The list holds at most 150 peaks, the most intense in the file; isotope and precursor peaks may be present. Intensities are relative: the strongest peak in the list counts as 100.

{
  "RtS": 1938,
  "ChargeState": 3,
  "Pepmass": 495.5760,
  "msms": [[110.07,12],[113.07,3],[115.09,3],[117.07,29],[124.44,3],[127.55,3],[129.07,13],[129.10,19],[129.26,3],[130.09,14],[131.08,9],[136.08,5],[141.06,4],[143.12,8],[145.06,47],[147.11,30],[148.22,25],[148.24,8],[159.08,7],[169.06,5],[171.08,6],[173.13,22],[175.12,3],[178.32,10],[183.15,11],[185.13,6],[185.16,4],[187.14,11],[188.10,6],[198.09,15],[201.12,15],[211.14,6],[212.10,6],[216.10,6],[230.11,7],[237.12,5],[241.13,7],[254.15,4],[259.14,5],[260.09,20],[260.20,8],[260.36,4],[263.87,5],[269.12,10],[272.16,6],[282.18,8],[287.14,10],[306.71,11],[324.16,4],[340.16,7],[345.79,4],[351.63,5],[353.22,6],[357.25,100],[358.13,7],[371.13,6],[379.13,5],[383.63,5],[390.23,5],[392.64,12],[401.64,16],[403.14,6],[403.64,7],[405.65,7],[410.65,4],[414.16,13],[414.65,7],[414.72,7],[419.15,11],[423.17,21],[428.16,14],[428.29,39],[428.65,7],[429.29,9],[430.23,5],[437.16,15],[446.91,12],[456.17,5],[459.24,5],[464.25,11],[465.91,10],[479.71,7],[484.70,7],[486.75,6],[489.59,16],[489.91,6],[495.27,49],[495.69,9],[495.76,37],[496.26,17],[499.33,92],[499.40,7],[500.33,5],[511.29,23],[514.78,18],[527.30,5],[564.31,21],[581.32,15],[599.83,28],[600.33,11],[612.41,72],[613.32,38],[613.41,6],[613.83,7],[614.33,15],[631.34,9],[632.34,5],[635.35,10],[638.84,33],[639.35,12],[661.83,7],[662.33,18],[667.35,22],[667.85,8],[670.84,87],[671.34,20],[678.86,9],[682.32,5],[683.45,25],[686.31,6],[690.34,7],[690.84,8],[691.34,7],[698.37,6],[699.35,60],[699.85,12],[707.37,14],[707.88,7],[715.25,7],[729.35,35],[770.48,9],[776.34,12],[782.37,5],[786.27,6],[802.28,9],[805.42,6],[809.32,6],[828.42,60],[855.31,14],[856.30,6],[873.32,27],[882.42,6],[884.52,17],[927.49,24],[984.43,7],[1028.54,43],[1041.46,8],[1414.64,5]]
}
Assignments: 110.07 imm(H), 117.07 a2, 129.10 y1-H2O, 130.09 y1-NH3, 131.08 SA-CO internal, 141.06 SA-H2O internal, 145.06 b2, 147.11 y1, 159.08 SA internal, 183.15 PL-CO internal, 185.13 AL internal, 211.14 PL internal, 254.15 SAL-H2O internal, 260.09 b3, 260.20 y2, 272.16 SAL internal, 282.18 APL internal, 306.71 y6++, 353.22 LAAP internal, 357.25 y3, 358.13 b7++, 392.64 b8-H2O++, 401.64 b8++, 428.16 b9-H2O++, 428.29 y4, 428.65 b9-NH3++, 429.29 y4 13C, 437.16 b9++, 456.17 GM(+15.99)HN internal, 484.70 b10-H2O++, 499.33 y5, 500.33 y5 13C, 511.29 y10++, 581.32 y12-CH4SO++, 612.41 y6, 613.32 y12++, 613.41 y6 13C, 613.83 y12++ 13C, 638.84 y13-CH4SO++, 661.83 y13-H2O++, 662.33 y13-NH3++, 667.35 y14-CH4SO++, 667.85 y14-CH4SO++ 13C, 670.84 y13++, 671.34 y13++ 13C, 683.45 y7, 690.34 y14-H2O++, 690.84 y14-NH3++, 691.34 y14-NH3++ 13C, 699.35 y14++, 699.85 y14++ 13C, 715.25 b7, 770.48 y8, 802.28 b8, 809.32 b9-CH4SO, 855.31 b9-H2O, 856.30 b9-NH3, 873.32 b9, 884.52 y9
Best candidate: SGDGM(+15.99)HNSALAAPLK, probability 99%
Error: -1.9 ppm
Intensity explained: 55%
Backbone bonds with an ion: 13 of 14
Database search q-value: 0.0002
From protein: FGENESH: predicted gene_15.96 protein (FGENESH: predicted gene_15.96, A0A0K3CMR6)
Likely also present: AGSAAVTVVDSHSGVK, charge 3, m/z 495.59; its peaks: 129.07 b2, 216.10 b3, 287.14 b4, 390.23 y4, 527.30 y5, 614.33 y6, 729.35 y7, 828.42 y8, 927.49 y9, 1028.54 y10

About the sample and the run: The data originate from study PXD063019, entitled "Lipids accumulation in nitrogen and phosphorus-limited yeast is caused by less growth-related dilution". Species listed for the study: Yarrowia lipolytica and Rhodotorula toruloides. Conditions of this sample: strain: IFO0880; material: cells; method: label-free data-dependent acquisition, Orbitrap Fusion Lumos. Digested with trypsin. The data were collected using HCD fragmentation.